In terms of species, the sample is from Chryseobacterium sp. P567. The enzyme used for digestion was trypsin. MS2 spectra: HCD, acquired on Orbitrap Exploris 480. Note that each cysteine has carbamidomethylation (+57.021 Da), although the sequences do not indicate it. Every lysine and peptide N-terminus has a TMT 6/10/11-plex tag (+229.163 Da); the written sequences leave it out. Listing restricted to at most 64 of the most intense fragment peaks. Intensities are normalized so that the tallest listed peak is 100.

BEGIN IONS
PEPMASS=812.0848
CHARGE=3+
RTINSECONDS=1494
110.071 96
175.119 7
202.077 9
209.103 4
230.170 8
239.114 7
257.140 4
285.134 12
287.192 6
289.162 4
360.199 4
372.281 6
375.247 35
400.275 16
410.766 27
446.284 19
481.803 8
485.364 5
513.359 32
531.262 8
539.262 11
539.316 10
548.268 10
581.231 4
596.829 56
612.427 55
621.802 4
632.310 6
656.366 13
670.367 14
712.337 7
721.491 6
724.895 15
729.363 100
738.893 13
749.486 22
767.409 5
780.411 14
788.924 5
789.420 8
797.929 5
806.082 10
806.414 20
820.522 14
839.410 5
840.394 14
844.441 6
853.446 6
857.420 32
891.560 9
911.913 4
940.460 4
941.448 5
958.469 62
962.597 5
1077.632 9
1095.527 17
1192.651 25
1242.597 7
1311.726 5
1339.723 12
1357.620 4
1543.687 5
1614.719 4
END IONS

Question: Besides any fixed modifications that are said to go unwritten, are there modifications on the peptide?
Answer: No modification to report.

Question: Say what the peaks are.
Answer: 175.119: y1 +R, 289.162: y3 +GG, 360.199: y4 +A, 531.262: y6 +GN, 632.310: y7 +T, 729.363: y8 +P, 857.420: y9 +Q, 958.469: y10 +T, 1095.527: y11 +H, 548.268: y11^2+, 1242.597: y12 +F, 621.802: y12^2+, 1357.620: y13 +D, 1543.687: y15 +AD, 1614.719: y16 +A, 911.913: y18^2+ +HA, 287.192: b1 +G, 400.275: b2 +L, 513.359: b3 +I, 612.427: b4 +V, 749.486: b5 +H, 375.247: b5^2+, 820.522: b6 +A, 410.766: b6^2+, 891.560: b7 +A, 446.284: b7^2+, 962.597: b8 +A, 481.803: b8^2+, 1077.632: b9 +D, 539.316: b9^2+, 1192.651: b10 +D, 596.829: b10^2+, 1339.723: b11 +F, 670.367: b11^2+, 738.893: b12^2+ +H, 789.420: b13^2+ +T, 853.446: b14^2+ +Q, 712.337: y8-NH3, 839.410: y9-H2O, 840.394: y9-NH3, 940.460: y10-H2O, 941.448: y10-NH3, 539.262: y11-H2O^2+, 780.411: b13-H2O^2+, 844.441: b14-H2O^2+, 372.281: a2, 485.364: a3, 721.491: a5, 1311.726: a11, 806.082: precursor-H2O^3+, 806.414: precursor-NH3^3+, 209.103: int(HA), 239.114: int(HT), 257.140: int(FH-CO), 285.134: int(FH), 110.071: H immonium, 230.170: cleaved tag

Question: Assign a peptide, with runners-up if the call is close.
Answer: GLIVHAAADDFHTQPTGNAGGR
Estimated confidence: 0.99

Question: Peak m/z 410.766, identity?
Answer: m/z 410.766 is labelled b6^2+, which refers to the first 6 residues (GLIVHA), charge 2+.